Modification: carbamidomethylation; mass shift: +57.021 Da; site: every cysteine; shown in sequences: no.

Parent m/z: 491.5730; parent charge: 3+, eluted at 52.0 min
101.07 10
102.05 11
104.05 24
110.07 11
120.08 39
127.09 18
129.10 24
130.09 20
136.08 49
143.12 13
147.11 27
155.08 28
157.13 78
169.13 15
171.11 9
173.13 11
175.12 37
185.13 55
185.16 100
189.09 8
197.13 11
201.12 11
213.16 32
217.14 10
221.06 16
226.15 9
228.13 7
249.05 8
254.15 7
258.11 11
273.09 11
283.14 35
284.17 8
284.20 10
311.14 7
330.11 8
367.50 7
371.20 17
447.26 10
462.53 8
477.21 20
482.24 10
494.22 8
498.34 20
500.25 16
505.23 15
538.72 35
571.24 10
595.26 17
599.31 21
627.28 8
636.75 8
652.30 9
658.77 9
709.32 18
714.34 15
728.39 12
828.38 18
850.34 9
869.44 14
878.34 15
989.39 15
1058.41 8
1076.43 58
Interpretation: VLALSCN[+0.9840]DVESHK 95%
Modifications: deamidation on N7 | Calculated mass: 1471.6977 Da | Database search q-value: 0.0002 | Protein's organism: Marchantia polymorpha | Measured neutral mass: 1471.697 Da
Peak assignments: 102.05 immonium E, 110.07 immonium H, 129.10 y1-H2O, 130.09 y1-NH3, 147.11 y1, 185.16 a2, 213.16 b2, 284.17 y2, 284.20 b3, 371.20 y3, 482.24 y4-H2O, 500.25 y4, 538.72 y9++, 595.26 y10++, 599.31 y5, 714.34 y6, 989.39 y8, 1058.41 y9-H2O, 1076.43 y9

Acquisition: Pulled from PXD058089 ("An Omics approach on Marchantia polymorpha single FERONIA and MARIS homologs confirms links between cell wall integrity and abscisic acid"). The sample was obtained from Marchantia polymorpha. Sample details: run type: fraction series; material: thallus with rhizoids; pooled conditions: Tak-1, Tak-2, Mpfer-1, Mpmri-1; extract: strong cation exchange fractionation; fraction: SCX fraction 6. Digestion was done with trypsin. The spectra come from Q Exactive Plus, and fragmentation was by HCD.